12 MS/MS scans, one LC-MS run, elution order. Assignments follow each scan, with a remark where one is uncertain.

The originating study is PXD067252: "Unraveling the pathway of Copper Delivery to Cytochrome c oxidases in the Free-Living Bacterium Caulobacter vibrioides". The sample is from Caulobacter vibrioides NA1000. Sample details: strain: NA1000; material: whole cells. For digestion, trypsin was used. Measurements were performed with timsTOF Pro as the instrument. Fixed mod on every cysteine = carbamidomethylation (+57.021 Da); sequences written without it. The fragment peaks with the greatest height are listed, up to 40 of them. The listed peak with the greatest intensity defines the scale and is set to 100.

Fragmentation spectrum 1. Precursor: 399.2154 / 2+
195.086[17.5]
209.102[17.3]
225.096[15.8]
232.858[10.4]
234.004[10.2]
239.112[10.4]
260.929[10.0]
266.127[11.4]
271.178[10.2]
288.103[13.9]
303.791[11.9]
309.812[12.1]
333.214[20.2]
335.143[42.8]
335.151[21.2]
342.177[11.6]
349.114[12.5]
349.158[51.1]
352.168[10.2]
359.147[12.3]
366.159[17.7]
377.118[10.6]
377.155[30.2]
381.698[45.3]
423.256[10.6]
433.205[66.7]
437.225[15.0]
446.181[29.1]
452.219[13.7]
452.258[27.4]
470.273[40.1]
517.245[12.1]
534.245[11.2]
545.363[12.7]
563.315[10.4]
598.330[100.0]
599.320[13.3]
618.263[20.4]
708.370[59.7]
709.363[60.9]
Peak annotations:
| m/z | ion |
|---|---|
| 333.214 | y3 |
| 470.273 | y4 |
| 598.330 | y6 |
| 452.258 | y4-18 |
| 708.370 | y7-18 |
| 709.363 | y7-17 |
| 239.112 | b3-18 |
| 534.245 | b6-18 |
| 266.127 | int GAH |
Best candidate: AQGAHSVK (fairly confident, 90%)
Calculated mass: 796.4192 Da

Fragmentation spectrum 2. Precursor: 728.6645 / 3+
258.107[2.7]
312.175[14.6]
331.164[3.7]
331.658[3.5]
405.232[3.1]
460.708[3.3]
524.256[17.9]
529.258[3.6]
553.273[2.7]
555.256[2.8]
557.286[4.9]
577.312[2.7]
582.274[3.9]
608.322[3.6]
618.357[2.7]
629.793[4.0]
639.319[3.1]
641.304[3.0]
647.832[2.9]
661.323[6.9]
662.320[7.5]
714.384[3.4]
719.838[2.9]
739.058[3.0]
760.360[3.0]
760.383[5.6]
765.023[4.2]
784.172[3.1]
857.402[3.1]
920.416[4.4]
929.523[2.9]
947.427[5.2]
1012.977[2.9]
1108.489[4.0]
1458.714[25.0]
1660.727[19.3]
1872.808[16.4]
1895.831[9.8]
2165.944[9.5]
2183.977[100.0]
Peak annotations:
| m/z | ion |
|---|---|
| 312.175 | y2 |
| 524.256 | y4 |
| 661.323 | y5 |
| 331.164 | y5^2+ |
| 760.383 | y6 |
| 920.416 | y7 |
| 460.708 | y7^2+ |
| 582.274 | y10^2+ |
| 1108.489 | b10 |
| 1660.727 | b15 |
| 1872.808 | b17 |
| 2183.977 | prec |
Best candidate: MRPDGYTEASGVCVHPDHR (fairly confident, 90%)
Calculated mass: 2182.9637 Da

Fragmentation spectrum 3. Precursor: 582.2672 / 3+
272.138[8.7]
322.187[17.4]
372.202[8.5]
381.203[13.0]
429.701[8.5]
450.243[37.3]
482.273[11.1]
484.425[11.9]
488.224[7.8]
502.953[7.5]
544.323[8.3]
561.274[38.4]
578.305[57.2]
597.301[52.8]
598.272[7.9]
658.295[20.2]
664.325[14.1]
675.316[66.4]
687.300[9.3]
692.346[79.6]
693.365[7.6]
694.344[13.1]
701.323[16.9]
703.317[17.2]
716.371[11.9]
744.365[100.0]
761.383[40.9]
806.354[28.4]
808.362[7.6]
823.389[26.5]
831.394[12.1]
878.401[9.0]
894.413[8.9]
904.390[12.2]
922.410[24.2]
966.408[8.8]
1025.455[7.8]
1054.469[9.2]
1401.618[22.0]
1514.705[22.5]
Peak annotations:
| m/z | ion |
|---|---|
| 322.187 | y2 |
| 450.243 | y3 |
| 578.305 | y4 |
| 692.346 | y5 |
| 823.389 | y6 |
| 1401.618 | y10 |
| 1514.705 | y11 |
| 922.410 | b7 |
| 561.274 | y4-17 |
| 675.316 | y5-17 |
| 806.354 | y6-17 |
| 482.273 | b4-18 |
| 597.301 | b5-18 |
| 744.365 | b6-18 |
| 904.390 | b7-18 |
| 894.413 | a7 |
Best candidate: ETIRDFCMNQQFR (leaning, 65%); alternatively ETLRDFCMNQQFR (doubtful, 30%)
I/L variants: identical fragment masses.

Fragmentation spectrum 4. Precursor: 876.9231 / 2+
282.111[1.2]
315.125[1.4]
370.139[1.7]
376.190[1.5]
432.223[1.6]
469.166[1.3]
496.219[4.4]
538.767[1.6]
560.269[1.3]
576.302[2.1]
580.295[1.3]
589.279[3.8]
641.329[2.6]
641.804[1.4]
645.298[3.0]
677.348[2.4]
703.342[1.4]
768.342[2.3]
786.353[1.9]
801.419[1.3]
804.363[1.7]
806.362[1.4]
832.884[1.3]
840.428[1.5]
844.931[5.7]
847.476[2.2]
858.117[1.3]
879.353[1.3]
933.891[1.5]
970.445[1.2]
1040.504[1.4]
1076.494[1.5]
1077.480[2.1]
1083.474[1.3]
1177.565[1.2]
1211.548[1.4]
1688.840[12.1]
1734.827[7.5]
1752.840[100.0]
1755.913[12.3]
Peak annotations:
| m/z | ion |
|---|---|
| 496.219 | y4 |
| 1076.494 | y10 |
| 589.279 | y11^2+ |
| 703.342 | y13^2+ |
| 576.302 | b5 |
| 677.348 | b6 |
| 432.223 | y4-64 |
| 768.342 | y7-17 |
| 1752.840 | prec |
Best candidate: VTFLDTPGHAAFSSM(ox)R (fairly confident, 90%)
Calculated mass: 1751.8301 Da

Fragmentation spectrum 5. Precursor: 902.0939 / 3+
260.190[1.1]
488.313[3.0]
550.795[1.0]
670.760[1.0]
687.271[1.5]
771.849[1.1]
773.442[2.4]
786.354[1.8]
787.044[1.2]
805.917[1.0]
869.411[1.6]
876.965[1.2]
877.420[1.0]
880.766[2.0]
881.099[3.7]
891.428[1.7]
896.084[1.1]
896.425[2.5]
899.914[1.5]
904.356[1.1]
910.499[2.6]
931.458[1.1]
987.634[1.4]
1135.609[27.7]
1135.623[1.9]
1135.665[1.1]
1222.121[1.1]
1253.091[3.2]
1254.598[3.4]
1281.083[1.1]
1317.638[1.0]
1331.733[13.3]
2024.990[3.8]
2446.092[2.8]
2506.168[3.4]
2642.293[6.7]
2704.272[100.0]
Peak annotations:
| m/z | ion |
|---|---|
| 488.313 | y4 |
| 773.442 | y7 |
| 910.499 | y8 |
| 1135.609 | y10 |
| 1331.733 | y12 |
| 931.458 | y16^2+ |
| 2024.990 | y17 |
| 1253.091 | y21^2+ |
| 687.271 | b11^2+ |
| 880.766 | prec-64^3+ |
| 896.084 | prec-18^3+ |
| 896.425 | prec-17^3+ |
| 2704.272 | prec |
| 881.099 | prec-64^3+ isotope |
Best candidate: AQFSM(ox)VYDHYDPVPQHVADEVIK (fairly confident, 90%)
Calculated mass: 2703.2639 Da

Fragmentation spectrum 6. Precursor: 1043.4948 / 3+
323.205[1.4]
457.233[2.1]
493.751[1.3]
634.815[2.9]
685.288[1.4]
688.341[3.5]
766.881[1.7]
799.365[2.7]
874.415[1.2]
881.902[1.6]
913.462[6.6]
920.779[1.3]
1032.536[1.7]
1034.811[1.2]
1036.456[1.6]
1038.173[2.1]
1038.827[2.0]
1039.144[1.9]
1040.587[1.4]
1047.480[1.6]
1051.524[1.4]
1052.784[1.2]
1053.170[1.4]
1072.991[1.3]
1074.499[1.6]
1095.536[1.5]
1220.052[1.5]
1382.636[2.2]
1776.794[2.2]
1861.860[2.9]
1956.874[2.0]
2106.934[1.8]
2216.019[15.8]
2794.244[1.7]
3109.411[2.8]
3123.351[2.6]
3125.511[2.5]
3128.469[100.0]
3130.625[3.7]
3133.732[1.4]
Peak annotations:
| m/z | ion |
|---|---|
| 688.341 | y6 |
| 913.462 | y8 |
| 457.233 | y8^2+ |
| 1382.636 | y12 |
| 799.365 | y14^2+ |
| 1861.860 | b20 |
| 1072.991 | b22^2+ |
| 2216.019 | b23 |
| 3128.469 | prec |
Best candidate: SPGEPPKPGPASASDGVSQDPWAPQGPDPFR (tentative, 60%); alternatively something else (tentative, 40%)

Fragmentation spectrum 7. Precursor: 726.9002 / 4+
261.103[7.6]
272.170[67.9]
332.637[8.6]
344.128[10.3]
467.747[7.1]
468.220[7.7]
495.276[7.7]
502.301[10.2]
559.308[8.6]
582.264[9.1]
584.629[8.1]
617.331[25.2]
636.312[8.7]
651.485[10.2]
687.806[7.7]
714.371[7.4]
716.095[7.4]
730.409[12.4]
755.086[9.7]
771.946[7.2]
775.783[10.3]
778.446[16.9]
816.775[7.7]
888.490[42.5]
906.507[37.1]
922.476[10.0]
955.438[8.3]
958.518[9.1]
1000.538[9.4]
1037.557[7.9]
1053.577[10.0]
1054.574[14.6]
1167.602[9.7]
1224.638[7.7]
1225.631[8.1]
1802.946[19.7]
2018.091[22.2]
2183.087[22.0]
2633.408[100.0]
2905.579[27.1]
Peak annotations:
| m/z | ion |
|---|---|
| 272.170 | y2 |
| 888.490 | y7 |
| 495.276 | y8^2+ |
| 582.264 | b6 |
| 922.476 | b10 |
| 1802.946 | b18 |
| 958.518 | b19^2+ |
| 2633.408 | b25 |
| 1000.538 | b20-17^2+ |
| 502.301 | int PLYK |
| 617.331 | int PLYKD |
Best candidate: NASTHAAGLVIGDRPLTQLTPLYKDPR (tentative, 60%); alternatively something else (tentative, 40%)

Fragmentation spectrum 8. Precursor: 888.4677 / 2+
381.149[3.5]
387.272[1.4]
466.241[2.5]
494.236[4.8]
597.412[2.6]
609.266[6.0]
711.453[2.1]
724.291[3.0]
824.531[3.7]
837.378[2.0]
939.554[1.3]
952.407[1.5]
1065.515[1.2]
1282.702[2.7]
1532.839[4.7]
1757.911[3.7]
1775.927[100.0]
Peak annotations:
| m/z | ion |
|---|---|
| 387.272 | y3 |
| 597.412 | y5 |
| 711.453 | y6 |
| 824.531 | y7 |
| 939.554 | y8 |
| 1282.702 | y11 |
| 1532.839 | y13 |
| 381.149 | b4 |
| 494.236 | b5 |
| 609.266 | b6 |
| 724.291 | b7 |
| 837.378 | b8 |
| 952.407 | b9 |
| 466.241 | a5 |
| 1775.927 | prec |
Best candidate: GGEHLDDLDLNPLLVR (confident, 99%)
Calculated mass: 1774.9214 Da

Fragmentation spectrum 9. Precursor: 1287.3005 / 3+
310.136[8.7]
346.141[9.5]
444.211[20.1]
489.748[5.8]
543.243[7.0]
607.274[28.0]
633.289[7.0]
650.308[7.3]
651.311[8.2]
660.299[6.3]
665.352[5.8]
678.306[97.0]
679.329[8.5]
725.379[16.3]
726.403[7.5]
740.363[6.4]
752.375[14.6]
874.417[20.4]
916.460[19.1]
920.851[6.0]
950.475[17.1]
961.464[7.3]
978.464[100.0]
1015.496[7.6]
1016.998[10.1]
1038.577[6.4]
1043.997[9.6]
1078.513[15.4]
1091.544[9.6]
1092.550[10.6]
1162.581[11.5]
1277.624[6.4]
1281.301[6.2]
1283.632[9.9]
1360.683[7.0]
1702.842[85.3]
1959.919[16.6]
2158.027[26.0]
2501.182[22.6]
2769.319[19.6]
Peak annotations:
| m/z | ion |
|---|---|
| 665.352 | y6 |
| 752.375 | y7 |
| 978.464 | y9 |
| 1091.544 | y10 |
| 1162.581 | y11 |
| 1702.842 | y16 |
| 2501.182 | y25 |
| 444.211 | b5 |
| 607.274 | b6 |
| 678.306 | b7 |
| 874.417 | b9 |
| 961.464 | b10 |
| 2158.027 | b23 |
| 2769.319 | b29 |
| 1092.550 | y22-17^2+ |
| 660.299 | b7-18 |
| 1281.301 | prec-18^3+ |
Best candidate: AASDVYAPVSGEVIEGNGELAGAPETVNALPESGGWFAK (fairly confident, 90%)
Calculated mass: 3858.8588 Da

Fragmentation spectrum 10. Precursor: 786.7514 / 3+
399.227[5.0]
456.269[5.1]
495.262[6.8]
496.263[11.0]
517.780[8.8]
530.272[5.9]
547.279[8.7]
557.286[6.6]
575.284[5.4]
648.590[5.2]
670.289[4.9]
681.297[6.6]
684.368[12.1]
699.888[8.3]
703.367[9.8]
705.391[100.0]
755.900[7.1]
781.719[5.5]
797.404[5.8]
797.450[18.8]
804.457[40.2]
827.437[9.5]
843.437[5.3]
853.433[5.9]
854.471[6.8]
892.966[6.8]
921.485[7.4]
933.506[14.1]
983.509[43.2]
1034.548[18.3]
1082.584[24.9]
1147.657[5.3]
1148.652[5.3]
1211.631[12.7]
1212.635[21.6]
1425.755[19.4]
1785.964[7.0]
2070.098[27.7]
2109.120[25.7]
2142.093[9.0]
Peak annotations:
| m/z | ion |
|---|---|
| 495.262 | y5 |
| 705.391 | y7 |
| 804.457 | y8 |
| 933.506 | y9 |
| 1034.548 | y10 |
| 517.780 | y10^2+ |
| 684.368 | b6 |
| 797.450 | b7 |
| 399.227 | b7^2+ |
| 854.471 | b8 |
| 983.509 | b9 |
| 1082.584 | b10 |
| 1211.631 | b11 |
| 1425.755 | b13 |
| 827.437 | b15^2+ |
Best candidate: LRDADLLGEVEITEVPLGGSFK (fairly confident, 90%)
Calculated mass: 2357.2478 Da

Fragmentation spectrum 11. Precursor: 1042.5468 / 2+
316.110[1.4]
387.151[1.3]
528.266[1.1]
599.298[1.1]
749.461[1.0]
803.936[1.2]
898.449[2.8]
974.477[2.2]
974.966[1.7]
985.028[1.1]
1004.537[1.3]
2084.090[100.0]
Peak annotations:
| m/z | ion |
|---|---|
| 985.028 | y19^2+ |
| 316.110 | b3 |
| 387.151 | b4 |
| 599.298 | b6 |
| 898.449 | b9 |
| 528.266 | y10-18^2+ |
Best candidate: DEAAVIADLLAAKPLSSEDR (fairly confident, 90%)
Calculated mass: 2083.0797 Da

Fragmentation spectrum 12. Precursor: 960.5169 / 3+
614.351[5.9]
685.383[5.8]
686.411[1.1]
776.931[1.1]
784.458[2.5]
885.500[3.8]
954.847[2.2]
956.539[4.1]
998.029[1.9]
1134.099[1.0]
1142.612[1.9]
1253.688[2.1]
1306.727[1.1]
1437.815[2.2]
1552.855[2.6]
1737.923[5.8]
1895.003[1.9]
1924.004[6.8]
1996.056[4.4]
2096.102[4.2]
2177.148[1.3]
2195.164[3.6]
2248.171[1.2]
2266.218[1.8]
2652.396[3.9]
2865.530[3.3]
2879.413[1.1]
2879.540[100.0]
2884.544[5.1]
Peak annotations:
| m/z | ion |
|---|---|
| 614.351 | y6 |
| 685.383 | y7 |
| 784.458 | y8 |
| 885.500 | y9 |
| 956.539 | y10 |
| 1142.612 | y11 |
| 2652.396 | y25 |
| 1253.688 | b11 |
| 1437.815 | b13 |
| 1552.855 | b14 |
| 776.931 | b14^2+ |
| 1737.923 | b16 |
| 1924.004 | b17 |
| 998.029 | b18^2+ |
| 2096.102 | b19 |
| 2195.164 | b20 |
| 2266.218 | b21 |
| 1996.056 | y19-17 |
| 1306.727 | b12-18 |
| 2177.148 | b20-18 |
| 2248.171 | b21-18 |
| 954.847 | prec-17^3+ |
| 2879.540 | prec |
Best candidate: KVATVRPDWLSALDGQWATVAPAVEAK (fairly confident, 90%)
Calculated mass: 2878.5341 Da